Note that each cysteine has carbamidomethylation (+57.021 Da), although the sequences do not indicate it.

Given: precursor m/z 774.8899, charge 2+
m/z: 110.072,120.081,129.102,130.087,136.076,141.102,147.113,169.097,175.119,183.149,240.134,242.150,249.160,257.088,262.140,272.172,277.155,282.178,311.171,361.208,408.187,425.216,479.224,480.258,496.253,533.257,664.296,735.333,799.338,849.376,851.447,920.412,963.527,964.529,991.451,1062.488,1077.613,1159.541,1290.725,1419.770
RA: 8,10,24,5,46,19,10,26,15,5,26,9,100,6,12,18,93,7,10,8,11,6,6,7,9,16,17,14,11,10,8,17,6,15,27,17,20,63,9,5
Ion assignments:
249.160: a2
277.155: b2
1159.541: y12
136.076: imm. Y
991.451: y10
240.134: int(PAA)
169.097: int(PA)
129.102: y1-H2O
141.102: int(PA-CO)
1062.488: y11
920.412: y9
664.296: y6
533.257: y5
735.333: y7
262.140: y2
311.171: int(PAAA)
849.376: y8
147.113: y1
496.253: int(PAAANA)
361.208: y3
425.216: int(PAAAN)
130.087: y1-NH3
Assignment: IYLPAAANAMGDVDK (confidence 99%)
Modified residues: none | Calculated mass: 1547.7654 Da | Mass error: -0.1 ppm | Backbone bonds with an ion: 12 of 14 | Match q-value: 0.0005 | Termini: one end was not made by the enzyme

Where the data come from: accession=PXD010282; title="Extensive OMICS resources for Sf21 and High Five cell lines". Species in the dataset: Spodoptera frugiperda and Trichoplusia ni. Sample details: strain: Sf21; material: cells; extract: tryptic peptides, high pH reversed-phase prefractionated; method: MaxQuant Andromeda peak list, HCD FTMS. Proteins were subjected to digestion with trypsin. Processing: isotope clusters collapsed and converted to charge 1; other peaks left as measured.